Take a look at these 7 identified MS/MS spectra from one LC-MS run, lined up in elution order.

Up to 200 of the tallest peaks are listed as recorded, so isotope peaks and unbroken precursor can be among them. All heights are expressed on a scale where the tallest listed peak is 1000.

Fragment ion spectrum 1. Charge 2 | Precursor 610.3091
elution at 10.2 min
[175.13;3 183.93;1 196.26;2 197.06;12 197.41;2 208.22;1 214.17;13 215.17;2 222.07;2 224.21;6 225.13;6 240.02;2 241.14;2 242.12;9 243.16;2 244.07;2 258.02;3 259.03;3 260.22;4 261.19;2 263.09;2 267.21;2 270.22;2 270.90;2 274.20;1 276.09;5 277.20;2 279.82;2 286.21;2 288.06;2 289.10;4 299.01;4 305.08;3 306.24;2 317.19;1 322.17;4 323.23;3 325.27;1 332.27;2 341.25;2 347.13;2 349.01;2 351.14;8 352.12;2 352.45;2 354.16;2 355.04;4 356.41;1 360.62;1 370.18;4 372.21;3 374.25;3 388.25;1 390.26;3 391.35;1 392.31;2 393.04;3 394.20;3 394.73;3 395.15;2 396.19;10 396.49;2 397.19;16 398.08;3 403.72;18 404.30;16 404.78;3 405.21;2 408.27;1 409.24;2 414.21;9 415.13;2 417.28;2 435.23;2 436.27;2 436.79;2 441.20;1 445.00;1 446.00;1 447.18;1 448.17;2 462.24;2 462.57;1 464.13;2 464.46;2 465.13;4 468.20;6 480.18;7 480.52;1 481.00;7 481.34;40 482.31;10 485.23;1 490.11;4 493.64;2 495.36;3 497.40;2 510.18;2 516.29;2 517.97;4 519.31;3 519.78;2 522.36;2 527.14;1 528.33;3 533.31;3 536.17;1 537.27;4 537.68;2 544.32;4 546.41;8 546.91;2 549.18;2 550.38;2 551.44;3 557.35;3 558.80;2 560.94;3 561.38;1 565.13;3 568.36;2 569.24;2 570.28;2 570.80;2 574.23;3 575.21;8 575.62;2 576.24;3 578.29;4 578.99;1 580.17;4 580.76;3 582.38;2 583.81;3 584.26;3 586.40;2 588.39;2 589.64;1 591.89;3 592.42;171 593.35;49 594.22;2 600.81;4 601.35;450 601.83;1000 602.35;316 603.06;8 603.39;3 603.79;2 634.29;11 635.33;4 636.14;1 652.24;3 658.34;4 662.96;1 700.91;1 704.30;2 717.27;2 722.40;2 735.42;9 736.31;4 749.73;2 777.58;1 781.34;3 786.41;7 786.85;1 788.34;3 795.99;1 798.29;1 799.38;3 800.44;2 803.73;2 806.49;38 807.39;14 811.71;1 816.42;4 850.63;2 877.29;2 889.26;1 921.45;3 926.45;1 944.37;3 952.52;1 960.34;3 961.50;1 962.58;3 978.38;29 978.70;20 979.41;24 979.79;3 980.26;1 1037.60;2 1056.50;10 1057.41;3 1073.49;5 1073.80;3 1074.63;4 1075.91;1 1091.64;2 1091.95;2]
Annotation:
* 806.49 = y7
* 978.38 = y9
* 601.35 = parent-H2O²⁺
* 807.39 = y7 isotope
Suggested sequence: QIGDATTEKEK
Match confidence: 0.90
Elemental formula: C50H86N14O21 | Explained intensity: 19% | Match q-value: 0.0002 | Measured neutral mass: 1218.604 Da

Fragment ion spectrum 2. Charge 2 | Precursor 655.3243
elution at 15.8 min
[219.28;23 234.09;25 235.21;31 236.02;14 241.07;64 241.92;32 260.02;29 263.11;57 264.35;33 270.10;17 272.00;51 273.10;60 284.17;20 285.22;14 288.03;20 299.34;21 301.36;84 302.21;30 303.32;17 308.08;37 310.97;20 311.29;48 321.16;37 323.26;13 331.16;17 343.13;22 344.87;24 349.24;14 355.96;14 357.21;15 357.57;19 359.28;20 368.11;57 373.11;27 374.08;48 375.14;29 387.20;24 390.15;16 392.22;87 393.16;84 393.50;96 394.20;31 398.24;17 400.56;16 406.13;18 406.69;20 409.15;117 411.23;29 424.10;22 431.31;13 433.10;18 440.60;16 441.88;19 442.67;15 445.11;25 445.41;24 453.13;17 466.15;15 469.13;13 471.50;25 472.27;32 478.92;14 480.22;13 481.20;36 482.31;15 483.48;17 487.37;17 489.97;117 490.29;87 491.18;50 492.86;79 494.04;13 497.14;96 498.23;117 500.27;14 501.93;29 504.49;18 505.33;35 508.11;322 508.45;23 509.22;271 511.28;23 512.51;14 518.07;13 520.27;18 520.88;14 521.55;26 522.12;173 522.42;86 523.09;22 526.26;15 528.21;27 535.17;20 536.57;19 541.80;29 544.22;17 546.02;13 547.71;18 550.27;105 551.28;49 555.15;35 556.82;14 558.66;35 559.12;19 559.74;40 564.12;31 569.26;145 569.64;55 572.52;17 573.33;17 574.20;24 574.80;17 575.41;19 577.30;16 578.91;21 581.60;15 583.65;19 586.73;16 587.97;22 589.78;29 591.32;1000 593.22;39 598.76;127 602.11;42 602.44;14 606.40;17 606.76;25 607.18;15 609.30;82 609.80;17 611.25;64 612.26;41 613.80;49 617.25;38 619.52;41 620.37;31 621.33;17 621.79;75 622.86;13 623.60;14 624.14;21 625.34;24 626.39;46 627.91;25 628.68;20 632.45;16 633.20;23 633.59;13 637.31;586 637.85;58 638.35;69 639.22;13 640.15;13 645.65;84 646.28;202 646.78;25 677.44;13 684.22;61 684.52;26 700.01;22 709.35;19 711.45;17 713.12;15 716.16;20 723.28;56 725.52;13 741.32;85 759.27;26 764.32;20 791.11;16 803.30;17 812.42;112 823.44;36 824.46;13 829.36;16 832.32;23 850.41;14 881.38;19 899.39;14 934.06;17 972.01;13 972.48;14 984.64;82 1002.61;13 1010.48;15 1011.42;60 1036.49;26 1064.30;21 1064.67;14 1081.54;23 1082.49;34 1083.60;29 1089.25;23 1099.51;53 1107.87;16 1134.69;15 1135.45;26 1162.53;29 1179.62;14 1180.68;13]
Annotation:
* 411.23 = y3
* 569.26 = y5
* 812.42 = y7
* 984.64 = y9
* 1099.51 = y10
* 550.27 = y10²⁺
* 598.76 = y11²⁺
* 626.39 = b6
* 741.32 = b7
* 1036.49 = b10
* 1135.45 = b11
* 1082.49 = y10-NH3
* 308.08 = b3-H2O
* 609.30 = b6-NH3
* 723.28 = b7-H2O
* 498.23 = b5 or y4
* 646.28 = parent-H2O²⁺
* 1083.60 = y10-NH3 isotope
Suggested sequence: LPDGDKDASHVR
Match confidence: 0.99
Elemental formula: C54H88N18O20 | Explained intensity: 16% | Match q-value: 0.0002 | Species: Prymnesium parvum | Measured neutral mass: 1308.634 Da

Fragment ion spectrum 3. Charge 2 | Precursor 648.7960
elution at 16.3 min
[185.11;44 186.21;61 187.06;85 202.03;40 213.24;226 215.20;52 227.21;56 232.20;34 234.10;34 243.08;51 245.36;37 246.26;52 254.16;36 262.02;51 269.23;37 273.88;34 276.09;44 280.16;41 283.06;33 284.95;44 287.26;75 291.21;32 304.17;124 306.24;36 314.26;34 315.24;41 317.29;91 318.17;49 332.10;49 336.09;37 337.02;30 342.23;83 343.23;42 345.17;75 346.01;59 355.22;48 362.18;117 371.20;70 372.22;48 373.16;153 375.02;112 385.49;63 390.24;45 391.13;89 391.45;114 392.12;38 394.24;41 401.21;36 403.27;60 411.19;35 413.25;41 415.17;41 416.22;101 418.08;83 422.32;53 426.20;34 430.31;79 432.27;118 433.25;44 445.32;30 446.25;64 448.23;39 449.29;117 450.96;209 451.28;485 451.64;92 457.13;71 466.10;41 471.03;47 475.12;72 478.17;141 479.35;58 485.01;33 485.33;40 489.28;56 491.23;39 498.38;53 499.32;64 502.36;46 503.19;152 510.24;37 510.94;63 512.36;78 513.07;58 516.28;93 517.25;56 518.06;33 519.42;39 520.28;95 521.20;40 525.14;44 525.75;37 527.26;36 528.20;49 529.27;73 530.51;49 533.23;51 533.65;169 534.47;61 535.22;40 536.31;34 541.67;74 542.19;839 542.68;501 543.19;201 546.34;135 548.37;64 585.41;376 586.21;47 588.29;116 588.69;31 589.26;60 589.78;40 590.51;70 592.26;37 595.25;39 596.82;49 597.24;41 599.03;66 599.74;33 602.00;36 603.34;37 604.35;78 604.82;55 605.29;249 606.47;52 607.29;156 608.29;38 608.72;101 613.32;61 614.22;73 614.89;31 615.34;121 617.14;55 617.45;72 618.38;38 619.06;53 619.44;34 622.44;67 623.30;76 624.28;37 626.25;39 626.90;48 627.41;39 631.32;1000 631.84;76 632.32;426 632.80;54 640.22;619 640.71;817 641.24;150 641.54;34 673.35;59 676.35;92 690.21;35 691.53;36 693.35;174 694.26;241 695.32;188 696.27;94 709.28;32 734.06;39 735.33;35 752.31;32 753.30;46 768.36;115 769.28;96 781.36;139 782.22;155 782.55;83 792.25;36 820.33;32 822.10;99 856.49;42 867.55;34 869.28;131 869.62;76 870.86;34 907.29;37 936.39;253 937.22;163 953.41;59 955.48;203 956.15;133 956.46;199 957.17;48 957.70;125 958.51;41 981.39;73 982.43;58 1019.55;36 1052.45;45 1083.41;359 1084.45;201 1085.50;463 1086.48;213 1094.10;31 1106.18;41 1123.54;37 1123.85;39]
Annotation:
* 304.17 = y2
* 391.13 = y3
* 478.17 = y4
* 607.29 = y5
* 694.26 = y6
* 781.36 = y7
* 955.48 = y9
* 542.68 = y10²⁺
* 213.24 = b2
* 342.23 = b3
* 516.28 = b5
* 603.34 = b6
* 373.16 = y3-H2O
* 676.35 = y6-H2O
* 585.41 = b6-H2O
* 314.26 = a3
* 640.22 = parent-H2O²⁺
* 640.71 = parent-NH3²⁺
* 479.35 = y4 isotope
* 586.21 = b6-H2O isotope
* 608.29 = y5 isotope
Suggested sequence: VLESSSSESSER
Match confidence: 0.99
Elemental formula: C50H85N15O25 | Explained intensity: 22% | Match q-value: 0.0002 | Species: Prymnesium parvum | Measured neutral mass: 1295.577 Da

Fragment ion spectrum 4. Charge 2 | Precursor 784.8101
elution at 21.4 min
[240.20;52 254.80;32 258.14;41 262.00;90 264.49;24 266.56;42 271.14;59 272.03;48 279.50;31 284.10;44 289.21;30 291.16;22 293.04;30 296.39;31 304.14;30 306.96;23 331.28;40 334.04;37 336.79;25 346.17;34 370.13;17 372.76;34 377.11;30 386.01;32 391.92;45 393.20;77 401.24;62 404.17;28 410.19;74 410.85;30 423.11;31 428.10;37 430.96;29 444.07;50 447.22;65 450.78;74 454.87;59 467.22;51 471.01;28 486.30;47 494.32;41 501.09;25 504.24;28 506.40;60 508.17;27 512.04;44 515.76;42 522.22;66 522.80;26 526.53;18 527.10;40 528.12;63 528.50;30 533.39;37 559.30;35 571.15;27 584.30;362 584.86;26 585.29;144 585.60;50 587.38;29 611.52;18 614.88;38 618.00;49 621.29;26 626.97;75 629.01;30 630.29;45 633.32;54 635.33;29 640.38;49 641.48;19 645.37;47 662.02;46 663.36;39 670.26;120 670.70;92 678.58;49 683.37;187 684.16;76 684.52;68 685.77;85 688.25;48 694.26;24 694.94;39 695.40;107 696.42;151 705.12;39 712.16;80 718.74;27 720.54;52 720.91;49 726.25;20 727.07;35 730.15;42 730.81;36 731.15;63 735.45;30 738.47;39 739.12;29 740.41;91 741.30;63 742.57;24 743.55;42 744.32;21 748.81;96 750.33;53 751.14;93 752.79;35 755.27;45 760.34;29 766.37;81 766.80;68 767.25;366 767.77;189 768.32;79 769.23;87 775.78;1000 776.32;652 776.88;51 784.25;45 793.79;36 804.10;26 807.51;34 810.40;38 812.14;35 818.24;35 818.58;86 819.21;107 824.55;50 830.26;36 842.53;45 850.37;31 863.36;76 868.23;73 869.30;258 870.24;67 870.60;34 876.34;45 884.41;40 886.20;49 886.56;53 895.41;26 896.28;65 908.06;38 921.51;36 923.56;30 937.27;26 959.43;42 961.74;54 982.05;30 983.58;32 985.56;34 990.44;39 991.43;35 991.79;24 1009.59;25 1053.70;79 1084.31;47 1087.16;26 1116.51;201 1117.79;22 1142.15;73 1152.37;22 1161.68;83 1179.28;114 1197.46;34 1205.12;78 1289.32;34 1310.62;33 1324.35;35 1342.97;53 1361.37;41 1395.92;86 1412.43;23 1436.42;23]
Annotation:
* 584.30 = y5
* 683.37 = y6
* 869.30 = y8
* 1116.51 = y10
* 886.20 = b7
* 1179.28 = b10
* 739.12 = b6-H2O
* 868.23 = b7-H2O
* 262.00 = y2 or a2
* 775.78 = parent-H2O²⁺
* 870.24 = y8 isotope
Suggested sequence: EC[Carbamidomethyl]YSC[Carbamidomethyl]GEVGHQSR
Match confidence: 0.99
Elemental formula: C61H93N21O24S2 | Explained intensity: 22% | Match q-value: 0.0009 | Species: Prymnesium parvum | Measured neutral mass: 1567.606 Da

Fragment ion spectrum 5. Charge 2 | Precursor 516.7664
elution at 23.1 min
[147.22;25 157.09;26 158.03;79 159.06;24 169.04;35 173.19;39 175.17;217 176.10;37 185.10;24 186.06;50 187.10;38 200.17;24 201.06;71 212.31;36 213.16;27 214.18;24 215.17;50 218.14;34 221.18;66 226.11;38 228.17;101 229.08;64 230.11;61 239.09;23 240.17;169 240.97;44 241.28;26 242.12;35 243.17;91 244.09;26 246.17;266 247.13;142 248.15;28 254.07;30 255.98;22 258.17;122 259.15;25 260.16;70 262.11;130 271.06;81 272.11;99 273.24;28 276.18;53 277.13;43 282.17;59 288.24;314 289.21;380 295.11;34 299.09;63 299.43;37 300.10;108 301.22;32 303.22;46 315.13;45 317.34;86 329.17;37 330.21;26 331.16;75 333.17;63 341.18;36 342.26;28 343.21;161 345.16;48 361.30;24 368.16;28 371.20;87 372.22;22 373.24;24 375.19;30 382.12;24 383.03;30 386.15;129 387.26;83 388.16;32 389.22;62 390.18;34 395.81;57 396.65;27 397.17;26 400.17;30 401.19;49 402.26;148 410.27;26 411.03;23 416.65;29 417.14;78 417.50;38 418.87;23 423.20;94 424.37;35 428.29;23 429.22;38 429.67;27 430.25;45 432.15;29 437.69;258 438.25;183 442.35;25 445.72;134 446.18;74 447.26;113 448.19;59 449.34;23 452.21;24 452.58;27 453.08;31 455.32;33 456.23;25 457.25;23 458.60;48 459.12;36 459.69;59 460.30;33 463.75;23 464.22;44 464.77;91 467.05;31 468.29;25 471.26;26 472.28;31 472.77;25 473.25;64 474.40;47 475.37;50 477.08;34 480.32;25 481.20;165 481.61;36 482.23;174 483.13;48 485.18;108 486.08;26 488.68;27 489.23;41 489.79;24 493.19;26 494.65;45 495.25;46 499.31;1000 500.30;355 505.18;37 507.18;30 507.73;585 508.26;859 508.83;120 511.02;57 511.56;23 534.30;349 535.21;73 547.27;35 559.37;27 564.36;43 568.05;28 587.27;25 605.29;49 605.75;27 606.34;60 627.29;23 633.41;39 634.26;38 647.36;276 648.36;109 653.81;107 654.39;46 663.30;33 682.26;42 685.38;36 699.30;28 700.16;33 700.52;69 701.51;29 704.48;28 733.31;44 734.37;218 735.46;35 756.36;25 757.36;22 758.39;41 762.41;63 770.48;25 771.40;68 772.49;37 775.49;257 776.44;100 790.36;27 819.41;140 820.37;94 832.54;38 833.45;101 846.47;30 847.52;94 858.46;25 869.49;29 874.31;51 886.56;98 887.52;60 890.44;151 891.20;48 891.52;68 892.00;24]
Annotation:
* 147.22 = y1
* 262.11 = y2
* 333.17 = y3
* 447.26 = y4
* 534.30 = y5
* 647.36 = y6
* 775.49 = y7
* 258.17 = b3
* 386.15 = b4
* 499.31 = b5
* 771.40 = b8
* 886.56 = b9
* 240.17 = b3-H2O
* 482.23 = b5-NH3
* 481.20 = b5-H2O or y9²⁺
* 508.26 = parent-H2O²⁺
* 483.13 = b5-NH3 isotope
* 500.30 = b5 isotope
* 535.21 = y5 isotope
* 648.36 = y6 isotope
* 772.49 = b8 isotope
* 776.44 = y7 isotope
* 887.52 = b9 isotope
Suggested sequence: ASVQLSNADK
Match confidence: 0.99
Elemental formula: C42H73N13O17 | Explained intensity: 32% | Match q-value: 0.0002 | Species: Prymnesium parvum | Measured neutral mass: 1031.518 Da

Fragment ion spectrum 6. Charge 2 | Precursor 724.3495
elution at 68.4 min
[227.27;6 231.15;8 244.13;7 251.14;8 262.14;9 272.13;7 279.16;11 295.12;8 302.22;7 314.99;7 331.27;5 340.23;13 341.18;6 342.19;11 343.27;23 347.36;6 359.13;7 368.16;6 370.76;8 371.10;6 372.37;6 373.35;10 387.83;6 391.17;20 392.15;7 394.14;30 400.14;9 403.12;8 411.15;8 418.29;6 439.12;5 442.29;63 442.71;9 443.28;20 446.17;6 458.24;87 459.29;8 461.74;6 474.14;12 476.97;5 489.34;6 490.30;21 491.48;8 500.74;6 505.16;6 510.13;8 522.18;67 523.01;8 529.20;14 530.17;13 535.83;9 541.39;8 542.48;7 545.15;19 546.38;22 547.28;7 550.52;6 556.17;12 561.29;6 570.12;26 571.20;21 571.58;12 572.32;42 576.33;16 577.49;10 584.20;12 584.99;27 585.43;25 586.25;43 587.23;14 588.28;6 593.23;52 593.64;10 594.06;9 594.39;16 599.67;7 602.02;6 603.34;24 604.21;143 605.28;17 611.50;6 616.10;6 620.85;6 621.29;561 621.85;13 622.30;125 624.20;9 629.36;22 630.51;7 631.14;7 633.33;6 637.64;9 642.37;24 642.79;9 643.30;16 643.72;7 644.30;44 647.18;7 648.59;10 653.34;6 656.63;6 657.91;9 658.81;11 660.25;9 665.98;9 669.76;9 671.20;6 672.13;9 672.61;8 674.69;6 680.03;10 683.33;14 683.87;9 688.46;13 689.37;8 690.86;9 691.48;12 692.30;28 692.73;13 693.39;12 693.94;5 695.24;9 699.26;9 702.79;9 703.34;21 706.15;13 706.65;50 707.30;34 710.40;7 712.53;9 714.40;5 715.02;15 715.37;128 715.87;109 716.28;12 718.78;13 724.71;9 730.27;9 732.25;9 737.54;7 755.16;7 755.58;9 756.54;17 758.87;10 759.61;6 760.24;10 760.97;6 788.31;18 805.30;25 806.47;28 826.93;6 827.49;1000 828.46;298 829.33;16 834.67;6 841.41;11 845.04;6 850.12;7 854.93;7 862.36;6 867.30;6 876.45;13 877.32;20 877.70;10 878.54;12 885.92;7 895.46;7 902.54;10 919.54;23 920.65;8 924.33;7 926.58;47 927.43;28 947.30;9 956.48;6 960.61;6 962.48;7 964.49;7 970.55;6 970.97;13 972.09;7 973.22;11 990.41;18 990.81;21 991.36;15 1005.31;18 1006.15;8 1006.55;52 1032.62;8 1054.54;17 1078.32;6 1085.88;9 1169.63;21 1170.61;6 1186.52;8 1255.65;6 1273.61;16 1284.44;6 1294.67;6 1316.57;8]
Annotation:
* 458.24 = y4
* 572.32 = y5
* 629.36 = y6
* 827.49 = y8
* 926.58 = y9
* 585.43 = y11²⁺
* 394.14 = b3
* 522.18 = b4
* 621.29 = b5
* 343.27 = y3-H2O
* 603.34 = b5-H2O
* 604.21 = b5-NH3
* 593.23 = a5
* 715.37 = parent-H2O²⁺
* 459.29 = y4 isotope
* 523.01 = b4 isotope
* 605.28 = b5-NH3 isotope
* 630.51 = y6 isotope
* 828.46 = y8 isotope
* 927.43 = y9 isotope
Suggested sequence: MFDQVPTGNPVSR
Match confidence: 0.99
Elemental formula: C62H98N18O20S | Explained intensity: 53% | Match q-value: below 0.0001 | Species: Prymnesium parvum | Measured neutral mass: 1446.684 Da

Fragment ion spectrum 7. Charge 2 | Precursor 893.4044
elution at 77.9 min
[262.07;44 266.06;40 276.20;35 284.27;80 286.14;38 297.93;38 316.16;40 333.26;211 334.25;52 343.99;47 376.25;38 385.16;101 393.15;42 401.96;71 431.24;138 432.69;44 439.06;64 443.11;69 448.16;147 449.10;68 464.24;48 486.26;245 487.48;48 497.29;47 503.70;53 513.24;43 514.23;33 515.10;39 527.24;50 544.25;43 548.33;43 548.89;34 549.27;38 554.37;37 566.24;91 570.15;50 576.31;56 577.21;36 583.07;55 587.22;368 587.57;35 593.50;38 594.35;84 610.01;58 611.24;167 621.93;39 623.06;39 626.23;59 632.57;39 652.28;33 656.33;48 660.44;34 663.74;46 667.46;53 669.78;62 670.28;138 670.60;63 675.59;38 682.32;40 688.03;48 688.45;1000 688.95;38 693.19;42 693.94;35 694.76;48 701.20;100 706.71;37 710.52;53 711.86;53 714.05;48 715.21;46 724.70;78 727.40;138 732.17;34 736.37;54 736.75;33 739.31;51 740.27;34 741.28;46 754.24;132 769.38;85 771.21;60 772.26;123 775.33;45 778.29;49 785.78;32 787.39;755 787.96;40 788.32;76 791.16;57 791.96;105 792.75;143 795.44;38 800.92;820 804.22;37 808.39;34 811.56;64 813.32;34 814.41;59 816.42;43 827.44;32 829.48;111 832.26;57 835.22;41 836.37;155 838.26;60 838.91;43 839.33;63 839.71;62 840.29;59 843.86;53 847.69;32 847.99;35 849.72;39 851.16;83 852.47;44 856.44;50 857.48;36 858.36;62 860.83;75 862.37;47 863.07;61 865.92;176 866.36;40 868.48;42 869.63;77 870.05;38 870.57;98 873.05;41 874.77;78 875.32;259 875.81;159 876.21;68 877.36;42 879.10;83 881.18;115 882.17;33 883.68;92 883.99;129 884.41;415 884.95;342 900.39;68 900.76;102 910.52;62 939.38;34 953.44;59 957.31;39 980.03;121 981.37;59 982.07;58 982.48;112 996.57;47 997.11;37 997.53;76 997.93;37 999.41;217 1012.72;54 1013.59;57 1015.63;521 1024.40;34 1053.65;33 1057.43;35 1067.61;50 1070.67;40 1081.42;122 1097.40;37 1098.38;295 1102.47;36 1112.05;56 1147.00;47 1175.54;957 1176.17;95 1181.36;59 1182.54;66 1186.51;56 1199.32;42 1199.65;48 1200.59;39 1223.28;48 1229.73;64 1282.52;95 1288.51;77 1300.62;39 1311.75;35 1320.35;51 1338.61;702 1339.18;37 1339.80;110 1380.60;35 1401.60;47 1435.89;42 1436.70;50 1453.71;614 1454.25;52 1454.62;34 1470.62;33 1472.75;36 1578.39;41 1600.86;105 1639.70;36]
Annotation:
* 284.27 = y2
* 385.16 = y3
* 486.26 = y4
* 587.22 = y5
* 688.45 = y6
* 787.39 = y7
* 1015.63 = y9
* 1175.54 = y10
* 1338.61 = y11
* 1453.71 = y12
* 727.40 = y12²⁺
* 1600.86 = y13
* 800.92 = y13²⁺
* 836.37 = y14²⁺
* 333.26 = b3
* 448.16 = b4
* 611.24 = b5
* 771.21 = b6
* 999.41 = b8
* 1098.38 = b9
* 1300.62 = b11
* 1401.60 = b12
* 1639.70 = b14
* 769.38 = y7-H2O
* 997.53 = y9-H2O
* 791.96 = y13-H2O²⁺
* 316.16 = b3-NH3
* 431.24 = b4-NH3
* 594.35 = b5-NH3
* 754.24 = b6-NH3
* 981.37 = b8-H2O
* 1081.42 = b9-NH3
* 1282.52 = b11-H2O
* 670.28 = y6-H2O or y11²⁺
* 884.41 = parent-H2O²⁺
Suggested sequence: NAFDYC[Carbamidomethyl]DIVTTTTHK
Match confidence: 0.99
Elemental formula: C77H116N20O27S | Explained intensity: 49% | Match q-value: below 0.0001 | Species: Prymnesium parvum | Measured neutral mass: 1784.794 Da

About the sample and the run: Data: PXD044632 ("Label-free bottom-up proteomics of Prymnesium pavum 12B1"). Taxon: Prymnesium parvum. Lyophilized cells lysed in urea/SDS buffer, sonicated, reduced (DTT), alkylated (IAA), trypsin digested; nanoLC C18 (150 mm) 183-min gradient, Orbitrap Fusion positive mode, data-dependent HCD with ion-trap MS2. Sample conditions: strain: 12B1; material: lyophilized cell pellet; extract: tryptic peptides (urea/SDS lysate). enzyme=trypsin. The instrument in this experiment was Orbitrap Fusion; ions were fragmented by CID. Expect fragment mass errors of up to 0.5 m/z.